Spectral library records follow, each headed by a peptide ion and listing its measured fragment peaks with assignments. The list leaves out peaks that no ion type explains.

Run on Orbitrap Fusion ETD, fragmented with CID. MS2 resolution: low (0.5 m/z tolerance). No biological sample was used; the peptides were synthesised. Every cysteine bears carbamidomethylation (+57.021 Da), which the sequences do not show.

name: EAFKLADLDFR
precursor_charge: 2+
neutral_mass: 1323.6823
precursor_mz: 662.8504
peak_mz: [1004.49, 1003.52, 985.47, 850.41, 849.44, 776.40, 775.40, 757.42, 737.33, 736.39, 654.08, 648.28, 598.47, 590.37, 589.43, 571.30, 563.03, 551.35, 550.31, 532.37, 322.21]
I: [17.2, 31.4, 12.0, 10.9, 21.1, 5.1, 10.2, 3.6, 9.1, 19.5, 100.0, 8.0, 11.7, 3.7, 7.6, 11.0, 8.5, 5.9, 19.9, 3.8, 49.5]
annotation: ["b(9) isotope", "b(9)", "b(9)-18", "y(7) isotope", "y(7)", "b(7) isotope", "b(7)", "b(7)-18", "y(6) isotope", "y(6)", "parent-18^2+", "y(5)-17", "y(10)^2+", "b(5) isotope", "b(5)", "b(5)-18", "y(9)^2+", "y(4) isotope", "y(4)", "y(4)-18", "y(2)"]
Est. probability: 0.99

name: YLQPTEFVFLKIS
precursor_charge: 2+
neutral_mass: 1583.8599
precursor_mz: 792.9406
peak_mz: [1367.67, 1366.69, 1309.68, 1308.68, 1239.59, 1238.62, 1181.63, 1180.67, 1126.50, 1125.53, 979.50, 978.48, 853.53, 784.16, 740.66, 733.42, 732.42, 706.53, 684.01, 655.12, 645.85, 608.42, 607.39, 460.31, 406.27, 405.24, 347.27, 277.16, 249.19]
I: [10.4, 11.8, 8.3, 9.5, 28.7, 33.7, 73.7, 100.0, 6.5, 12.3, 11.8, 20.1, 7.0, 36.7, 66.7, 5.6, 10.9, 7.5, 10.9, 36.4, 14.9, 6.9, 18.8, 5.9, 7.4, 24.5, 17.0, 9.0, 10.5]
annotation: ["b(11) isotope", "b(11)", "y(11) isotope", "y(11)", "b(10) isotope", "b(10)", "y(10) isotope", "y(10)", "b(9) isotope", "b(9)", "b(8) isotope", "b(8)", "y(7)", "parent-18^2+", "b(12)^2+", "b(6) isotope", "b(6)", "y(6)", "b(11)^2+", "y(11)^2+", "y(11)-18^2+", "y(5) isotope", "y(5)", "y(4)", "b(3) isotope", "b(3)", "y(3)", "b(2)", "a(2)"]
Est. probability: 0.99

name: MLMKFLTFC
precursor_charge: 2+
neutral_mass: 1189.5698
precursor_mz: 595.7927
peak_mz: [1060.50, 1059.53, 1013.51, 1012.48, 994.57, 947.43, 946.44, 929.48, 866.46, 865.44, 847.53, 816.43, 815.42, 765.39, 764.42, 746.54, 688.30, 687.33, 652.33, 651.33, 586.72, 540.28, 530.45, 504.28, 473.73, 428.10, 427.18, 376.27, 326.12, 245.12, 217.18, 179.03]
I: [6.8, 9.5, 29.7, 56.8, 2.9, 46.5, 100.0, 3.7, 18.1, 50.6, 3.8, 9.4, 27.4, 29.0, 76.3, 3.5, 8.0, 24.8, 3.3, 7.0, 37.6, 8.8, 5.9, 9.9, 3.2, 8.8, 55.6, 11.7, 44.1, 27.0, 26.3, 21.1]
annotation: ["y(8) isotope", "y(8)", "b(8) isotope", "b(8)", "b(8)-18", "y(7) isotope", "y(7)", "y(7)-17", "b(7) isotope", "b(7)", "b(7)-18", "y(6) isotope", "y(6)", "b(6) isotope", "b(6)", "b(6)-18", "y(5) isotope", "y(5)", "b(5) isotope", "b(5)", "parent-18^2+", "y(4)", "y(8)^2+", "b(4)", "y(7)^2+", "y(3) isotope", "y(3)", "b(3)", "y(2)", "b(2)", "a(2)", "y(1)"]
Est. probability: 0.99